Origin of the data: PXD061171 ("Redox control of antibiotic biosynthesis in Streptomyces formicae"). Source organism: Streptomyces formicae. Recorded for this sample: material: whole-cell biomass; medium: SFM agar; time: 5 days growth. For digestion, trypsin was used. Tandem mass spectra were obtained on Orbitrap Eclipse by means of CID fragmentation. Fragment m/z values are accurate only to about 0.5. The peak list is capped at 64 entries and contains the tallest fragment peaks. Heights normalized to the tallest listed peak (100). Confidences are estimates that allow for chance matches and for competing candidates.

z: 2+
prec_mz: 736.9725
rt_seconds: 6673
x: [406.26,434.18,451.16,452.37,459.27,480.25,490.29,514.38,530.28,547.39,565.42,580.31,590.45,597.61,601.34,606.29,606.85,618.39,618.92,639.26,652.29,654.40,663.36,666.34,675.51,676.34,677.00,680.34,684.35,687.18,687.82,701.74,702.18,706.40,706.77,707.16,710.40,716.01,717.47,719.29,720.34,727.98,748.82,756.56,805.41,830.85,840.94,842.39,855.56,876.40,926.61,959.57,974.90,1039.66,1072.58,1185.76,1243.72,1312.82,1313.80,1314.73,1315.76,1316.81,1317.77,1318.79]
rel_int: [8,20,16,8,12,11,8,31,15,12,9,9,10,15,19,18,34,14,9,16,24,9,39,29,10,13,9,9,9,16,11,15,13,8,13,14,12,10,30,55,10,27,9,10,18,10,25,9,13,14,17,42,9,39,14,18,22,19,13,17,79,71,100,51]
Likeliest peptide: [TMTpro]-ELAVLELLLR
Match confidence: 0.99
Molecular formula: C62[13C]7H122N14[15N]2O18; Calculated mass: 1471.9299 Da; Precursor error: +0.4 ppm; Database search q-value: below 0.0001; Taxon: Streptomyces formicae; Neutral mass: 1471.930 Da; Order not fixed by the main ion series: L5-E6, L9-R10
Labelled peaks: 406.26 (a1+), 434.18 (b1+), 514.38 (y4+), 547.39 (b2+), 590.45 (a3+), 618.39 (b3+), 717.47 (b4+), 727.98 (parent-H2O++), 756.56 (y6+), 855.56 (y7+), 926.61 (y8+), 959.57 (b6+), 1039.66 (y9+), 1072.58 (b7+), 1185.76 (b8+)